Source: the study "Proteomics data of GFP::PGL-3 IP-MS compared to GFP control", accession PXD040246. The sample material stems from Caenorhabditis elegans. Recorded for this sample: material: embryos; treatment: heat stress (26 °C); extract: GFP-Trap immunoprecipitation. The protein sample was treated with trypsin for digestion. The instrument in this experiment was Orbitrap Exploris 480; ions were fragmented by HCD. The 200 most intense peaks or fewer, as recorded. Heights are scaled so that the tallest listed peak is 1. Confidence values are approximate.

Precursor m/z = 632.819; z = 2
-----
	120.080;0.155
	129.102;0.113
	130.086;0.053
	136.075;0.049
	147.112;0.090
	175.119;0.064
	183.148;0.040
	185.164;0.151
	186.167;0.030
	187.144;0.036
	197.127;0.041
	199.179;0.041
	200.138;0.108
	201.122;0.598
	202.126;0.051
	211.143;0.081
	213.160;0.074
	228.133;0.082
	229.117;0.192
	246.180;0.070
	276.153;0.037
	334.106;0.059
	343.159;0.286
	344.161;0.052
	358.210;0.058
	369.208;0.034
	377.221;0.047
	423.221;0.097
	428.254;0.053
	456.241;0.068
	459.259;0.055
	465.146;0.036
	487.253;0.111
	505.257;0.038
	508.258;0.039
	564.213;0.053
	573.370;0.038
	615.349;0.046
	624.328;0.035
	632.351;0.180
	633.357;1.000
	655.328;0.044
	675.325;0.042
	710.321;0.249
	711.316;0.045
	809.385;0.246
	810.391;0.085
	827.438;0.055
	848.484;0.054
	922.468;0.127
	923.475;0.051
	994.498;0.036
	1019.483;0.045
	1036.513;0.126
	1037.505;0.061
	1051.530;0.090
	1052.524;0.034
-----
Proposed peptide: DINLVSDMMVK (99%)
Mods: none
Calculated monoisotopic mass: 1263.6203 Da
Backbone bonds with an ion: 8 of 10
Protein match: Serine/threonine-protein phosphatase 4 regulatory subunit 1 (ppfr-1, G5ECH5)
Residues: 1352-1362
Neutral mass: 1263.623 Da
Peak annotations: y1-18 (129.102), y1-17 (130.086), y1 (147.112), internal-LV-28 (185.164), internal-LV-28 iso1 (186.167), internal-IN-28 (200.138), a2 (201.122), a2 iso1 (202.126), internal-LV (213.160), internal-IN (228.133), b2 (229.117), y2 (246.180), internal-SDM (334.106), b3 (343.159), b3 iso1 (344.161), y3 (377.221), b4 (456.241), internal-SDMM (465.146), y4 (508.258), b6-18 (624.328), y6 (710.321), y7 (809.385), y7 iso1 (810.391), y8 (922.468), y8 iso1 (923.475), y9-17 (1019.483), y9 (1036.513)